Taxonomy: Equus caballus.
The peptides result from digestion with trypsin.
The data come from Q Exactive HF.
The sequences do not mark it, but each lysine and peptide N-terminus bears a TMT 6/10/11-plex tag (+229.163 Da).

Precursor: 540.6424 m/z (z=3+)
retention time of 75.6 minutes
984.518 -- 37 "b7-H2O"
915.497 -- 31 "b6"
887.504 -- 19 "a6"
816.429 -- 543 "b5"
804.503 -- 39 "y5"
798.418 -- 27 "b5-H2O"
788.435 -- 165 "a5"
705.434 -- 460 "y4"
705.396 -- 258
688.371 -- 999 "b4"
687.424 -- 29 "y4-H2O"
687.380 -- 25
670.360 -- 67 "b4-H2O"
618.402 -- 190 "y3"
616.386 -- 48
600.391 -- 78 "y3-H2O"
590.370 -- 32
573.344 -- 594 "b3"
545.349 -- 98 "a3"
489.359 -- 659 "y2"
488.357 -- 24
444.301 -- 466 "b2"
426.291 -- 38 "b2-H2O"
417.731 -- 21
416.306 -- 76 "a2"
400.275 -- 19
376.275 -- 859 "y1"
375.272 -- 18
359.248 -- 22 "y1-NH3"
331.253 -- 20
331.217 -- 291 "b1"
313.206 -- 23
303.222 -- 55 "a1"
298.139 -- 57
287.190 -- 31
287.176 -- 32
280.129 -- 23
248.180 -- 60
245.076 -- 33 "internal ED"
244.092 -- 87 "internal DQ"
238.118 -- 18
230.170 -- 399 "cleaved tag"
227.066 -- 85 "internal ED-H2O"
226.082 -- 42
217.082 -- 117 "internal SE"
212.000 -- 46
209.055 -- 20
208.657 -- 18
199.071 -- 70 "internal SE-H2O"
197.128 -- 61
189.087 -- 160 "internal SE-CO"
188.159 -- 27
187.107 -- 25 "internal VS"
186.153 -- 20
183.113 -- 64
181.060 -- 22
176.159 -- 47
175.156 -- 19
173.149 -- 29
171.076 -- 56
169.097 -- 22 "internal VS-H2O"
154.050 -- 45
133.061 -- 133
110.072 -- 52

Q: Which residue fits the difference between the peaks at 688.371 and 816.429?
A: Gap 128.058: glutamine (Q), residue mass 128.059.

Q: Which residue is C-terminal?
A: Lysine, symbol K.

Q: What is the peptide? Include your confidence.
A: {"TLEDQVSELK": 0.99}

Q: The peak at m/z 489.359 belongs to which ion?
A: The signal at m/z 489.359 is annotated y2: the last 2 residues (LK), charge 1+.

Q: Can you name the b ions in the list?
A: b1, b2, b3, b4, b5 and b6.

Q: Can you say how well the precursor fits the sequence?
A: The computed m/z is 540.6467; the error is therefore -8.0 ppm.